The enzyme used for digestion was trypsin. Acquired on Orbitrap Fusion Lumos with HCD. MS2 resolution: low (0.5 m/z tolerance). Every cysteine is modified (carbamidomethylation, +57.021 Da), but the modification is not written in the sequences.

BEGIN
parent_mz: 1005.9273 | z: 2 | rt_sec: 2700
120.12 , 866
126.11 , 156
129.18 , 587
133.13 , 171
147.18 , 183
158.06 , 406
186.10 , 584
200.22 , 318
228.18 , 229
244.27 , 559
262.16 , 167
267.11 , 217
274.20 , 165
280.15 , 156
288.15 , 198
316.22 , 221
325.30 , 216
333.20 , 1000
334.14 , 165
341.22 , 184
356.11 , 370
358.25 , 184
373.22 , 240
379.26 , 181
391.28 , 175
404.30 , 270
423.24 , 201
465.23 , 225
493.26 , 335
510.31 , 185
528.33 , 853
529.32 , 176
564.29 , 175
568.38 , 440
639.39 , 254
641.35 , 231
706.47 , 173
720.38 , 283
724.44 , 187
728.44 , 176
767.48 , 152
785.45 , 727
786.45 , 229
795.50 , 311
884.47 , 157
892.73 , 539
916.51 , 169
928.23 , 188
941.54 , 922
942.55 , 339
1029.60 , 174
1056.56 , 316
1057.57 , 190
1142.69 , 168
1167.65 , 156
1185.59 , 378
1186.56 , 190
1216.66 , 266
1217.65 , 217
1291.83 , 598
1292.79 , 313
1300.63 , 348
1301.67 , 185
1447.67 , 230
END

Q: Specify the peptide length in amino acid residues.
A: The peptide is 18 residues long.

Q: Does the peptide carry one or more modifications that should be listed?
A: No modifications to list.

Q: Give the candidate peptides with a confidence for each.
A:
* NAFACFDEDGVGSIHEDK - 0.99

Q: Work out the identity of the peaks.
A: {"120.12": "immonium F", "129.18": "y1-H2O", "147.18": "y1", "158.06": "a2", "186.10": "b2", "262.16": "y2", "316.22": "b3-NH3", "333.20": "b3", "373.22": "y3-H2O", "391.28": "y3", "404.30": "b4", "510.31": "y4-H2O", "528.33": "y4", "529.32": "y4 isotope", "564.29": "b5", "641.35": "y5", "724.44": "y13^2", "728.44": "y6", "767.48": "y7-H2O", "785.45": "y7", "786.45": "y7 isotope", "884.47": "y8", "941.54": "y9", "942.55": "y9 isotope", "1056.56": "y10", "1057.57": "y10 isotope", "1167.65": "y11-H2O", "1185.59": "y11", "1186.56": "y11 isotope", "1300.63": "y12", "1301.67": "y12 isotope", "1447.67": "y13"}

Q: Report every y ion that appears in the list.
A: y1, y2, y3, y4, y5, y6, y7, y8, y9, y10, y11, y12 and y13.

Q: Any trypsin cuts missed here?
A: No, none.

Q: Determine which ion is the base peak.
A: m/z: 333.20 | Ion: b3 | Description: the first 3 residues (NAF), charge 1+

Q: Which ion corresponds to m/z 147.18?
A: The peak at m/z 147.18 is y1: the last residue (K), charge 1+.